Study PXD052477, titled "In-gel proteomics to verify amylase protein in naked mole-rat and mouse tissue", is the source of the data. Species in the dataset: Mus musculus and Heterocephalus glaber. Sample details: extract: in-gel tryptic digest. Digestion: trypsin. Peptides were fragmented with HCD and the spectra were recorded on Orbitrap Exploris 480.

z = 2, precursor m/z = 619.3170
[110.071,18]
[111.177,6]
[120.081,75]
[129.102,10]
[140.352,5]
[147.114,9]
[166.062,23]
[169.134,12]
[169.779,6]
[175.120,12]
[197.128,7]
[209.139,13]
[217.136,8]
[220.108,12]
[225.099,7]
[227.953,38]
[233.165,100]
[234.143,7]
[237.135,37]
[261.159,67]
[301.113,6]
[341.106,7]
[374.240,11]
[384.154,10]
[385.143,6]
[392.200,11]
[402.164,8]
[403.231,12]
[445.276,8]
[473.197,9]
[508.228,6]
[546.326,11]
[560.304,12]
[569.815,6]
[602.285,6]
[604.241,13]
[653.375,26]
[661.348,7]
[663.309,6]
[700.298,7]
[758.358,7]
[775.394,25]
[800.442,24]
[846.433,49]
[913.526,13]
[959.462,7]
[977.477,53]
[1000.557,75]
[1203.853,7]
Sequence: FLMANDTAINK, confident, 99%
Explained intensity: 50%
Cleavages seen: 9 of 10
From protein: unspecific monooxygenase (GW7_17486, G5AW16)
Protein positions: 158-168
Species: Heterocephalus glaber
Precursor neutral mass: 1236.619 Da
Residues whose order the peaks leave open: F1-L2
Fragment ions:
  120.081 imm F
  129.102 y1-H2O
  147.114 y1
  233.165 a2
  261.159 b2
  301.113 AND internal
  374.240 y3
  392.200 b3
  402.164 ANDT internal
  445.276 y4
  546.326 y5
  661.348 y6
  775.394 y7
  846.433 y8
  959.462 b9-H2O
  977.477 b9